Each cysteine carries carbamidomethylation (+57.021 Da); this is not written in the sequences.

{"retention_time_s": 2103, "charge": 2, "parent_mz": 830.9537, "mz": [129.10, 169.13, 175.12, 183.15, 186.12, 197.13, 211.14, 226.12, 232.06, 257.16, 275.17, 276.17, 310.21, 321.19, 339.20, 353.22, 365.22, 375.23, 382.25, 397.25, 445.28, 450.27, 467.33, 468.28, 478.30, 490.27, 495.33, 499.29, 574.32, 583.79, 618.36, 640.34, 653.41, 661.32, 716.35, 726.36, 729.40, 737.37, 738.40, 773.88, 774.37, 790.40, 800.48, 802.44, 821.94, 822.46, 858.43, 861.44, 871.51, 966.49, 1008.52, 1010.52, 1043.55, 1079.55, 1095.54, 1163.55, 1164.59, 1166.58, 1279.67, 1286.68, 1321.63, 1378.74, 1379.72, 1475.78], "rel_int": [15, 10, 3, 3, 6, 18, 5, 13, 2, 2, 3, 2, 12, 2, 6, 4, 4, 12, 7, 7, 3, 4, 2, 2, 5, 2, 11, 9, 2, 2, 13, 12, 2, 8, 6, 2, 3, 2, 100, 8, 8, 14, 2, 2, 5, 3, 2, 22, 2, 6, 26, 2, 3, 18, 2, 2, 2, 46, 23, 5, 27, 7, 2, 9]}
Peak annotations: 169.13 is int(PV-CO) | 175.12 is y1+ | 186.12 is b2+ | 197.13 is int(PV) | 276.17 is y2+ | 310.21 is int(PVI) | 365.22 is b4-NH3+ | 375.23 is y3+ | 382.25 is b4+ | 397.25 is int(PVIS) | 467.33 is a5+ | 468.28 is int(PVISA) | 478.30 is b5-NH3+ | 490.27 is y4+ | 495.33 is b5+ | 583.79 is y11++ | 618.36 is y5+ | 640.34 is y12++ | 653.41 is b7+ | 729.40 is y14-H2O++ | 738.40 is y14++ | 790.40 is y7+ | 800.48 is b8+ | 802.44 is y15++ | 821.94 is precursor-H2O++ | 822.46 is precursor-NH3++ | 861.44 is y8+ | 871.51 is b9+ | 1008.52 is y9+ | 1043.55 is b11+ | 1079.55 is y10+ | 1166.58 is y11+ | 1279.67 is y12+ | 1286.68 is b13+ | 1378.74 is y13+ | 1475.78 is y14+
Proposed sequence: GKPVISAFAGDKDVTR
Estimated probability: 99%
Precursor mass error: -0.9 ppm
Cleavages seen: 14 of 15
Protein's organism: Homo sapiens
Precursor neutral mass: 1659.893 Da
Order taken from the database: G10-D11
Probable co-eluting peptide: LPQPEEGATYEGIQK, 2+, precursor 830.42. Ions: 211.14 is b2+ | 275.17 is y2+ | 339.20 is b3+ | 445.28 is y4+ | 574.32 is y5+ | 966.49 is y9+ | 1095.54 is y10+ | 1321.63 is y12+

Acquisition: The material is from Homo sapiens. Fragmented by HCD.